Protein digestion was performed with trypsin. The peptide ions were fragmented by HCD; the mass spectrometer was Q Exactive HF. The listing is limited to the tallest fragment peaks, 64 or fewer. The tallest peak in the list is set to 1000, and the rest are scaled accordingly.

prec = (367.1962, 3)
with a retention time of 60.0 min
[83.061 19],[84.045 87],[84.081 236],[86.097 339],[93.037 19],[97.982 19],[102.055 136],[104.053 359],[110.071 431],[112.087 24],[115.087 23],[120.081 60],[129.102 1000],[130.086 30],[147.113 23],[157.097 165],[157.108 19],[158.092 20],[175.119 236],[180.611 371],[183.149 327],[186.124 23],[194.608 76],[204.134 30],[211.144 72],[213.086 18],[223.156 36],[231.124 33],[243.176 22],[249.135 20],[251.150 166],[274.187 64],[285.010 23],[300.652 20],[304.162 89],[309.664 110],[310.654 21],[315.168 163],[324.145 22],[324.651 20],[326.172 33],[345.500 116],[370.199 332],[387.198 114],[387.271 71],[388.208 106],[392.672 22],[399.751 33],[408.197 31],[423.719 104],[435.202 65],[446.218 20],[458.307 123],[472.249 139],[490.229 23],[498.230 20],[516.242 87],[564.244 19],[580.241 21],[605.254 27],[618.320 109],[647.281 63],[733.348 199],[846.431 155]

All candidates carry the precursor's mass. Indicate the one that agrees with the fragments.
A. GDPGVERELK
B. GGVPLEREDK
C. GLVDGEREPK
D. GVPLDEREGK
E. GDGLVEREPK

D (GVPLDEREGK). How many b and y ions does each candidate match? 1 for A, 1 for B, 1 for C, 9 for D and 1 for E.

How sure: very strong
Fragment assignments: 84.045 is immonium E-18; 84.081 is immonium K-17; 86.097 is immonium L/I; 102.055 is immonium E; 112.087 is immonium R-17; 129.102 is a2; 130.086 is y1-17; 147.113 is y1; 157.097 is b2; 186.124 is y2-18; 204.134 is y2; 309.664 is y5(2+); 315.168 is y3-18; 326.172 is int. PLD; 423.719 is y7(2+); 472.249 is y8(2+); 618.320 is y5; 733.348 is y6; 846.431 is y7